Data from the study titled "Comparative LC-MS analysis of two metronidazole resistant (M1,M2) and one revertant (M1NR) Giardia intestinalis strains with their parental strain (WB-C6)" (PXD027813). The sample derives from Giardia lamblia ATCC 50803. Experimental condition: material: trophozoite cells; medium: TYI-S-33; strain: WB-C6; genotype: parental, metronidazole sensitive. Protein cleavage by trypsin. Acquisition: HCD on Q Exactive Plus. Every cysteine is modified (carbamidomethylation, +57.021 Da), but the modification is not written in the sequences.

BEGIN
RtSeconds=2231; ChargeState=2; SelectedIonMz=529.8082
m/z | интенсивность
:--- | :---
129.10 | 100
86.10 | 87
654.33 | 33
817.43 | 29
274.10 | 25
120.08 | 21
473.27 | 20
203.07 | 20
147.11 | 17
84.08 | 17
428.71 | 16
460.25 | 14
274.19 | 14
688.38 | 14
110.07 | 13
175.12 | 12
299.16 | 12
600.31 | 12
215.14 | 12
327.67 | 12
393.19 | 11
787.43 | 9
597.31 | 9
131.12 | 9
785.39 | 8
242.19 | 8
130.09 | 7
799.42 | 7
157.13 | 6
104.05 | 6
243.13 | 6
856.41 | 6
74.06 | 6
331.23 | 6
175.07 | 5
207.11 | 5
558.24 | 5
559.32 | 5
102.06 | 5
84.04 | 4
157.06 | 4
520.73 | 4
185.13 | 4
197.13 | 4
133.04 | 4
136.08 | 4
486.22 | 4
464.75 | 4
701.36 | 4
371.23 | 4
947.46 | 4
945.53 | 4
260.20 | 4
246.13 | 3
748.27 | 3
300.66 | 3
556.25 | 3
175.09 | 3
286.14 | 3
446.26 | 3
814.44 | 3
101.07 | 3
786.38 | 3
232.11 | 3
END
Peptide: IKELEDAIK
P(correct): 0.99
Molecular formula: C47H83N11O16 | Theoretical neutral mass: 1057.6019 Da | Error: -0.1 ppm | Explained intensity: 45% | Bonds covered: 7 of 8 | Organism: Giardia intestinalis | Measured neutral mass: 1057.602 Da | Order not shown by the fragments: L4-E5
Interpreted peaks:
84.04	imm(E-H2O)
84.08	imm(K-NH3)
86.10	imm(L/I)
102.06	imm(E)
129.10	y1-H2O+
130.09	y1-NH3+
147.11	y1+
242.19	b2+
260.20	y2+
331.23	y3+
371.23	b3+
446.26	y4+
464.75	y8-NH3++
473.27	y8++
799.42	b7+
817.43	y7+
945.53	y8+
Further peaks fit a co-eluting peptide: ICVEGINQK [z=2] - y5+ 559.32, b7+ 786.38, y7+ 787.43, y8+ 947.46